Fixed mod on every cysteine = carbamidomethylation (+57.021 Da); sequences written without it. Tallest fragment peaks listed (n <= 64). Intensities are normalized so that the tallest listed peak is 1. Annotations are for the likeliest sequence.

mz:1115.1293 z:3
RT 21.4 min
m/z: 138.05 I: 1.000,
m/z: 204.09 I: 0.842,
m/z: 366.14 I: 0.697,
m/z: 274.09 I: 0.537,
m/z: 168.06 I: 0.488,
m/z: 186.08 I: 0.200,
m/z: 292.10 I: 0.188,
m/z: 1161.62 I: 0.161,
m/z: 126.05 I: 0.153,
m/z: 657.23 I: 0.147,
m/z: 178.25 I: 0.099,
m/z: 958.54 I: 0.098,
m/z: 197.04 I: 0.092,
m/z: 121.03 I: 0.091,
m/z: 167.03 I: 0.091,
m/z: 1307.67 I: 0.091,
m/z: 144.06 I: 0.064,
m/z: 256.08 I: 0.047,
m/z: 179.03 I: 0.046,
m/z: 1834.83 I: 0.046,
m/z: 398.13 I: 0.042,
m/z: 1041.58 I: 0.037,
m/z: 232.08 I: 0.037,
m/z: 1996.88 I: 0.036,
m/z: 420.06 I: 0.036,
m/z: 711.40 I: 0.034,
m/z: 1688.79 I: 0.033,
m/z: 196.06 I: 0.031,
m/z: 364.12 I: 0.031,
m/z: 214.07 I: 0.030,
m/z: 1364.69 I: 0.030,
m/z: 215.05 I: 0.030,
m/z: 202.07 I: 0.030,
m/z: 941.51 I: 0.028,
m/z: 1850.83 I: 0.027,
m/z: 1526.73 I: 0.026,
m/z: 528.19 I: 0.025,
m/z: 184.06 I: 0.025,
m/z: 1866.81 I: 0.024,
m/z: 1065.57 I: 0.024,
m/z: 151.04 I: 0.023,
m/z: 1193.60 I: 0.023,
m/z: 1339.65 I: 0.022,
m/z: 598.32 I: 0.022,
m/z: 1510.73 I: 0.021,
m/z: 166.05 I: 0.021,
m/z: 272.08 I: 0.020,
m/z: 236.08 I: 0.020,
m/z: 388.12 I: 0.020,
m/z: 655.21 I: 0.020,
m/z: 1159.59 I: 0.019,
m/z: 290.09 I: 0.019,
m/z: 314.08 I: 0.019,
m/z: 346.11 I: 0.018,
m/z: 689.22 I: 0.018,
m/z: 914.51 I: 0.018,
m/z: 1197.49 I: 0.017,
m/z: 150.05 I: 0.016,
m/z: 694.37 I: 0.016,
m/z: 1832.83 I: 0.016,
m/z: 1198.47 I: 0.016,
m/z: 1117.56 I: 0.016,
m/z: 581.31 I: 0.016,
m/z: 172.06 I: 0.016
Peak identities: 598.32 = b(6), 711.40 = b(7), 694.37 = b(7)-NH3, 138.05 = HexNAc fragment, 144.06 = HexNAc fragment, 168.06 = HexNAc-2H2O, 186.08 = HexNAc-H2O, 204.09 = HexNAc, 274.09 = NeuAc-H2O, 292.10 = NeuAc, 366.14 = HexHexNAc, 528.19 = Hex2HexNAc, 657.23 = HexHexNAcNeuAc, 958.54 = Y0, 1161.62 = Y1, 1307.67 = Y1+Fuc, 1364.69 = Y2
Matches:
1) TPLTANITK plus an N-glycan near 2384 Da; its composition is open, taking the precursor as the M+1 isotope peak (0.90)

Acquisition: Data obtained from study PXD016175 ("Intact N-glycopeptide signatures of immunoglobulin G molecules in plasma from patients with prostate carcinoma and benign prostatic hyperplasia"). The sample under study is from Homo sapiens. The sample: material: blood plasma, purified IgG; clinical group: prostate carcinoma; extract: HILIC N-glycopeptide enrichment. Proteolytic enzyme: trypsin. Tandem mass spectra were obtained on Orbitrap Fusion Lumos by means of HCD fragmentation.